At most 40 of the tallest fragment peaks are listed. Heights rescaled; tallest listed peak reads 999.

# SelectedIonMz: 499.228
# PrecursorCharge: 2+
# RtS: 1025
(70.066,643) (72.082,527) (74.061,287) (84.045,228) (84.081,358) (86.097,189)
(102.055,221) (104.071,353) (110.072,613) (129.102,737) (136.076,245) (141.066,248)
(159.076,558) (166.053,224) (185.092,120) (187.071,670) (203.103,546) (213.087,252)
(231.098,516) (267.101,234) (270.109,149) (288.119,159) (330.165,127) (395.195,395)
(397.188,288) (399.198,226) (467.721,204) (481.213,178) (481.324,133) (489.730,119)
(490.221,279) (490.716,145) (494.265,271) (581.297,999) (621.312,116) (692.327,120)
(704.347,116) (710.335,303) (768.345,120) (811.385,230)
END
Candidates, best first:
1. GETESVKTM[Oxidation] | 99%
Molecular formula: C39H68N10O18S; Calculated monoisotopic mass: 996.4434 Da; Matched intensity: 64%; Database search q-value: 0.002; Protein match: Mitogen-activated protein kinase kinase kinase kinase 4 (MAP4K4, O95819); Protein positions: 807-815; Organism: Homo sapiens; Neutral mass: 996.441 Da
Annotated peaks:
| m/z | ion |
|---|---|
| 72.082 | imm V |
| 74.061 | imm T |
| 84.045 | imm E-H2O |
| 84.081 | imm K-NH3 |
| 102.055 | imm E |
| 159.076 | a2 |
| 166.053 | y1 |
| 187.071 | b2 |
| 203.103 | y2-CH4SO |
| 213.087 | int(ET-H2O) |
| 231.098 | int(ET) |
| 267.101 | y2 |
| 270.109 | b3-H2O |
| 288.119 | b3 |
| 395.195 | y3 |
| 397.188 | y7-H2O^2 |
| 490.221 | p-H2O^2 |
| 490.716 | p-NH3^2 |
| 494.265 | y4 |
| 581.297 | y5 |
| 692.327 | y6-H2O |
| 710.335 | y6 |
| 811.385 | y7 |

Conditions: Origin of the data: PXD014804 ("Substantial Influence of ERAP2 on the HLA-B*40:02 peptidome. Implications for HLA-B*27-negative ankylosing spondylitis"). Material from Homo sapiens was analysed. Experimental condition: strain: HMy2.C1R transfected with HLA-B*40:02; material: B lymphoblastoid cells; extract: HLA class I-bound peptides (W6/32 immunoaffinity, acid elution). There was no protease digestion in this experiment. The measurements used Q Exactive as the mass spectrometer and HCD for fragmentation.